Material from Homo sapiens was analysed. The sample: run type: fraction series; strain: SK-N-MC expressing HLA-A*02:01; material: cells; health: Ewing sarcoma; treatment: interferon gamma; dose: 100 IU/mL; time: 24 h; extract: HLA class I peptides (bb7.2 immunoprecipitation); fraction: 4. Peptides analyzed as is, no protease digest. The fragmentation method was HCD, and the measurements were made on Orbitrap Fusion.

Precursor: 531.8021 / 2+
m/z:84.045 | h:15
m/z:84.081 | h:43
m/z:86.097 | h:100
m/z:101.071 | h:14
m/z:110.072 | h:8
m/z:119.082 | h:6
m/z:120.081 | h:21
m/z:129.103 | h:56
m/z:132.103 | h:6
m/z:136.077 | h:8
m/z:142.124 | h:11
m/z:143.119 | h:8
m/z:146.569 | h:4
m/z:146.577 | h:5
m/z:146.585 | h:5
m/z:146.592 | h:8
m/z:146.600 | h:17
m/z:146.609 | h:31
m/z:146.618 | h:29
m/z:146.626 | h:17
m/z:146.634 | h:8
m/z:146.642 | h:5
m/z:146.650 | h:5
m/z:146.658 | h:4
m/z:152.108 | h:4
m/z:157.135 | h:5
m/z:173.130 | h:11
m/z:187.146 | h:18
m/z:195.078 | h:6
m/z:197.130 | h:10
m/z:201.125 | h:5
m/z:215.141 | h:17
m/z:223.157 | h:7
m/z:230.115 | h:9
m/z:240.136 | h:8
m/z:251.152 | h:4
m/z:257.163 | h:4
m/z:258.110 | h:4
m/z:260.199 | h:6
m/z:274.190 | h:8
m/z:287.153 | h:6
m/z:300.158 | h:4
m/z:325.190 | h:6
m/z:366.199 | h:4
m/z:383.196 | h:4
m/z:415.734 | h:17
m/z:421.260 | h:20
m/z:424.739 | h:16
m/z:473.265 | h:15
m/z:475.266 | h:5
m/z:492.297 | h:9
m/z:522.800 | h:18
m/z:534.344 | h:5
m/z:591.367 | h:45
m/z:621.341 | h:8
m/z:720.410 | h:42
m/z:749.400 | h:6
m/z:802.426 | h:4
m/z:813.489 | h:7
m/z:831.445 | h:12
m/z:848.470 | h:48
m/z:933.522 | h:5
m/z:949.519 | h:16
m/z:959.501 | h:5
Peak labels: {"y2": 274.19, "y3": 421.26, "y4": 534.34, "y5": 591.37, "y6": 720.41, "y7": 848.47, "y7(2+)": 424.74, "y8": 949.52, "y8(2+)": 475.27, "b2": 215.14, "b8(2+)": 473.27, "y2-NH3": 257.16, "y7-NH3": 831.45, "y7-H2O(2+)": 415.73, "b2-H2O": 197.13, "b3-H2O": 325.19, "a2": 187.15, "precursor-H2O(2+)": 522.80, "int TQ": 230.12, "int QE": 258.11, "int EGL": 300.16, "immonium E-H2O": 84.05, "immonium L/I": 86.10, "immonium Q": 101.07, "immonium F": 120.08}
Top hit: LTQEGLFRV
Certainty: 99%
PTMs: none
Elemental formula: C48H79N13O14
Theoretical neutral mass: 1061.5869 Da
Backbone bonds with an ion: 8 of 8
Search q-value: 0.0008
Protein match: Protein FAM13A (FAM13A, O94988)
Position in protein: 74-82
Organism: Homo sapiens
Precursor neutral mass: 1061.590 Da
Order not shown by the fragments: none